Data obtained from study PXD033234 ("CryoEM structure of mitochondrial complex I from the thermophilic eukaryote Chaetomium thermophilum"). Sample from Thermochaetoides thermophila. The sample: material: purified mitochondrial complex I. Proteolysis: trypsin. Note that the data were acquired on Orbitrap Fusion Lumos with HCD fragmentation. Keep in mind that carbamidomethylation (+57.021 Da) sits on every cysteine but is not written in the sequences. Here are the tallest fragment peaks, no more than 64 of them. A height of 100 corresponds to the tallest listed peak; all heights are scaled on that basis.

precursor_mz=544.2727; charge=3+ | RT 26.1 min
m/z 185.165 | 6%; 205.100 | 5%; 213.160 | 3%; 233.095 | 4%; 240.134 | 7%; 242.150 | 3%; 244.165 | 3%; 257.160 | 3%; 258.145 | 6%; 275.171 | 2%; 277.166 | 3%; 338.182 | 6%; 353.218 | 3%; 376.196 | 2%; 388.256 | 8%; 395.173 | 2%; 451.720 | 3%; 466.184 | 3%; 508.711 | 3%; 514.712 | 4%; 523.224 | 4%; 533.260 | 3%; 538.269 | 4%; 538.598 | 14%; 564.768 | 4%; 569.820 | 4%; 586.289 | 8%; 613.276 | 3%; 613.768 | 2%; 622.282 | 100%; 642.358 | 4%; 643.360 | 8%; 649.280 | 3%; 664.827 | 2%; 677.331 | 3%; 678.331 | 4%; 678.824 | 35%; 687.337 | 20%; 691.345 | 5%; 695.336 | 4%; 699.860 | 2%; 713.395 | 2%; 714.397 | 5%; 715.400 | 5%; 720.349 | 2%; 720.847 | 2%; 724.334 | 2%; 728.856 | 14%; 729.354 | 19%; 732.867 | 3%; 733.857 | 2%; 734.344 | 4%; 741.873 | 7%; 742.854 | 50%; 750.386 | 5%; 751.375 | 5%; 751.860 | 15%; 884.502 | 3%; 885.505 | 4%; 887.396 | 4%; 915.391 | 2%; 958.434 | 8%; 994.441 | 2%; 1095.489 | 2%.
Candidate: MTMERPRPEDLQK
Probability: 0.99
PTMs: none; Chemical formula: C67H115N21O22S2; Calculated mass: 1629.7967 Da; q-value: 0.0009; Protein match: Prohibitin-like protein (CTHT_0006590, G0RYG3); Location: 31-43; Protein's organism: Chaetomium thermophilum; Measured neutral mass: 1629.796 Da; Stretches of unproven order: M3-E4, P6-R7, P8-E9
Interpreted peaks:
y(2) 275.171
y(3) 388.256
y(9)++ 569.820
y(11)++ 699.860
y(12)++ 750.386
b(2) 233.095
b(5) 649.280
b(7)++ 451.720
b(9)++ 564.768
b(10)++ 622.282
b(11)++ 678.824
b(12)++ 742.854
y(2)-H2O 257.160
y(2)-NH3 258.145
y(11)-NH3++ 691.345
y(12)-NH3++ 741.873
b(10)-H2O++ 613.276
b(10)-NH3++ 613.768
b(12)-NH3++ 734.344
a(2) 205.100
precursor-H2O+++ 538.269
precursor-NH3+++ 538.598
int LQ 242.150